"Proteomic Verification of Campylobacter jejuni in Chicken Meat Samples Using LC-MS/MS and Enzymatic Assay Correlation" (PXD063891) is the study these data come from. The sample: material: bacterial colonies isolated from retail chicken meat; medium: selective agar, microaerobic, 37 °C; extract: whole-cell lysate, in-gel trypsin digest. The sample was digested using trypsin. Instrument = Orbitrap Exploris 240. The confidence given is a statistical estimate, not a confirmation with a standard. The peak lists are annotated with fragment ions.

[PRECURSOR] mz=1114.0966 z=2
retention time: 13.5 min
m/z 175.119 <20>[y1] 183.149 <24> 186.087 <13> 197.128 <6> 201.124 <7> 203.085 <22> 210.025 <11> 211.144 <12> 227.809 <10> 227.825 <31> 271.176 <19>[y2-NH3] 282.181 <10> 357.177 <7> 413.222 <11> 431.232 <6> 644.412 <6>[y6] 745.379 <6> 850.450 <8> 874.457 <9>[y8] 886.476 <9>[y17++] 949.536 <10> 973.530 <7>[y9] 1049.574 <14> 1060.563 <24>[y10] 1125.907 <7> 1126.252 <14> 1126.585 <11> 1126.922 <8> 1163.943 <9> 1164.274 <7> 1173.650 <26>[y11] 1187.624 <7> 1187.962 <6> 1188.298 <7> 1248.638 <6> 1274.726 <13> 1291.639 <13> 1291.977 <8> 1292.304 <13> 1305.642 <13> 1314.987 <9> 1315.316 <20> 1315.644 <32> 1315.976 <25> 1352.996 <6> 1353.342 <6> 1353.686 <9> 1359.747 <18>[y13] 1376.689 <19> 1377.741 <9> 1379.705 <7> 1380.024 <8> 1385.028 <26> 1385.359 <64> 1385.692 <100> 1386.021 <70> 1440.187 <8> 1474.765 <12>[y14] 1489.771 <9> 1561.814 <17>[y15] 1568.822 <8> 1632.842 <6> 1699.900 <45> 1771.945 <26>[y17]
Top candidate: LGVDAPLSDSVLSVDDIAATIR
Match probability: 0.90
Other contenders: none in contention
Modified residues: none
Formula: C96H163N25O35
Bond coverage: 10 of 21
Precursor neutral mass: 2226.179 Da